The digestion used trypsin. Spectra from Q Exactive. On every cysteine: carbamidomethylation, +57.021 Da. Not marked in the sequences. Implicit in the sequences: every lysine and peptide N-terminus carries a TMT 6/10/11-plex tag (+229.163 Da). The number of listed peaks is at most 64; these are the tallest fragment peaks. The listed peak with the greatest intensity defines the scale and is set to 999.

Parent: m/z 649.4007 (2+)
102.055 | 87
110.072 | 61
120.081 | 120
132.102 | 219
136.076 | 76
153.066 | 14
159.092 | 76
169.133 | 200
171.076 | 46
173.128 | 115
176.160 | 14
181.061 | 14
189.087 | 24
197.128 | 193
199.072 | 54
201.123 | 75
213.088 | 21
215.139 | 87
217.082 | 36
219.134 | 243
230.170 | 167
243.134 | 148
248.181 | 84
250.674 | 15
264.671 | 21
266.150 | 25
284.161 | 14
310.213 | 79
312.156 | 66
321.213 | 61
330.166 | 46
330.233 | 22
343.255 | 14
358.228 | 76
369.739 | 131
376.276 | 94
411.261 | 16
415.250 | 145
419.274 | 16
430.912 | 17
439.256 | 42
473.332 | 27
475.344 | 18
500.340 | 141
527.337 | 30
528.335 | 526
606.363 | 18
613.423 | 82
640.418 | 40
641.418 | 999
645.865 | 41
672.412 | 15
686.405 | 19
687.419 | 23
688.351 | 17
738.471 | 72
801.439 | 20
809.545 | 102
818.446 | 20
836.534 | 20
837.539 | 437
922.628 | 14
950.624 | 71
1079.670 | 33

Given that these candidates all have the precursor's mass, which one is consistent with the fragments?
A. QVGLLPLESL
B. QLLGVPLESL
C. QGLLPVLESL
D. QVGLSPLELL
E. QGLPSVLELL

C fits best.

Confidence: 0.99
Interpreted peaks:
b4	641.42
b3	528.34
b6	837.54
y2	219.13
y1	132.10
internal PV-CO	169.13
internal PV	197.13
cleaved tag	230.17
internal LE	243.13
b2	415.25
a3	500.34
a6	809.55
internal LE-CO	215.14
immonium E	102.06
a4	613.42
internal LPV	310.21
b1	358.23
y2-H2O	201.12
b5	738.47
b7	950.62
internal ES-H2O	199.07
y3-H2O	330.17
internal PVLE	439.26
internal ES	217.08
b8	1079.67
internal ES-CO	189.09
a1	330.23
a7	922.63